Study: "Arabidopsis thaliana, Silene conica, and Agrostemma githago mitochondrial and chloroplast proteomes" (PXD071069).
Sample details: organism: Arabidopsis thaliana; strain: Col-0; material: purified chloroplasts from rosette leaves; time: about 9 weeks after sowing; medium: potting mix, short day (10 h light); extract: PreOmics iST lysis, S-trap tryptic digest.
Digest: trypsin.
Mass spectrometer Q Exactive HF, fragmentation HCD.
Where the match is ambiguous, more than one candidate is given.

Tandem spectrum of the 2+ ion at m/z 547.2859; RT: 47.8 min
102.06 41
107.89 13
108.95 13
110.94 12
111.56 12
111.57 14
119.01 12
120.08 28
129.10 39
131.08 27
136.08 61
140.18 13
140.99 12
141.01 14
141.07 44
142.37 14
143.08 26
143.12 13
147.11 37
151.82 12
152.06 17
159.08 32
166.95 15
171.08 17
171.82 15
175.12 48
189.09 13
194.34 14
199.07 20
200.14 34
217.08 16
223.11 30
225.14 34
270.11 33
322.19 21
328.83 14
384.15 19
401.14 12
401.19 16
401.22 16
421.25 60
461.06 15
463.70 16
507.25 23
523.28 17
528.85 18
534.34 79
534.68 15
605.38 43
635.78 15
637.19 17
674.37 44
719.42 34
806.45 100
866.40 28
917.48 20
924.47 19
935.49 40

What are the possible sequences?
ASESNAIVFR
Confidence: 0.99

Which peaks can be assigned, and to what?
806.45 y(7), 534.34 y(4), 421.25 y(3), 175.12 y(1), 141.07 b(2)-H2O, 605.38 y(5), 102.06 imm E, 935.49 y(8), 719.42 y(6), 270.11 b(3)-H2O, 159.08 b(2), 120.08 imm F, 131.08 a(2), 322.19 y(2), 199.07 int(SE-H2O), 917.48 y(8)-H2O, 217.08 int(SE), 189.09 int(SE-CO)